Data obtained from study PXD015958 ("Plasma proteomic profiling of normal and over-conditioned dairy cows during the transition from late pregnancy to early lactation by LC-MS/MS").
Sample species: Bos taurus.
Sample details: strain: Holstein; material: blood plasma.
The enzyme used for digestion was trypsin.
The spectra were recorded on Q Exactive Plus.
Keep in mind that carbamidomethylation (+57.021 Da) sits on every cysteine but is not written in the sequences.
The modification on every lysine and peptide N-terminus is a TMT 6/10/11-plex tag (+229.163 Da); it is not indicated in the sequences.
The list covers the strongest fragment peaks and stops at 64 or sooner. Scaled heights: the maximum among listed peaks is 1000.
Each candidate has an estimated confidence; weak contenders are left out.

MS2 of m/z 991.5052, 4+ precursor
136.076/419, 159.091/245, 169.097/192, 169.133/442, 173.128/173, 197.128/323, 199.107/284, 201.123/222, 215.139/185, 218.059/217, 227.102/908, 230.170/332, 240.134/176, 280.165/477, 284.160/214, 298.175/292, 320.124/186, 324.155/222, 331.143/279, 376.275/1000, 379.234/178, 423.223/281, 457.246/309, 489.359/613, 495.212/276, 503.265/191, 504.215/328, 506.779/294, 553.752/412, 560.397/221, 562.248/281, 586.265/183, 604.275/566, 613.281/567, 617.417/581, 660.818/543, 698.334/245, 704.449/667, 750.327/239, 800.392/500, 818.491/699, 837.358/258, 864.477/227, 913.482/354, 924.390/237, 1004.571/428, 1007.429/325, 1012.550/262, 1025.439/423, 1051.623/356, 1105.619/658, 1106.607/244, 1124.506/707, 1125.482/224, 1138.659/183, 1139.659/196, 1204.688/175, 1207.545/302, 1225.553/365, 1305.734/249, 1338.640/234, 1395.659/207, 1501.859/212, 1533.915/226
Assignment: CGDTSSSTVTLGCLVSSYMPEPVTVTWNSGALK
Conf.: 90%
Mods: only the fixed ones | Elemental formula: C165[13C]8H278N40[15N]2O57S3 | Precursor error: +10.1 ppm | Intensity explained: 66% | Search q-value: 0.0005 | Protein: Ig-like domain-containing protein (A0A3Q1LPG0) | Residues: 16-48 | Neutral mass: 3961.992 Da | Residues the ladder does not order: C1-D3, T4-S5, C13-M19, P20-E21, P22-V23
Peak assignments: 376.28 [y1], 489.36 [y2], 560.40 [y3], 617.42 [y4], 704.45 [y5], 818.49 [y6], 1004.57 [y7], 1105.62 [y8], 1204.69 [y9], 1305.73 [y10], 1501.86 [y12], 864.48 [y14^2+], 562.25 [b3], 750.33 [b5], 837.36 [b6], 924.39 [b7], 1025.44 [b8], 1124.51 [b9], 1225.55 [b10], 1338.64 [b11], 1395.66 [b12], 1007.43 [b8-H2O], 1207.55 [b10-H2O], 169.13 [PV-CO internal], 173.13 [TV-CO internal], 197.13 [PV internal], 199.11 [PE-CO internal], 201.12 [TV internal], 215.14 [TL internal], 218.06 [GC internal], 227.10 [PE internal], 280.17 [PVT-H2O internal], 298.18 [PVT internal], 324.16 [PEP internal], 331.14 [LGC internal], 423.22 [PEPV internal], 136.08 [Y immonium], 159.09 [W immonium], 230.17 [whole tag]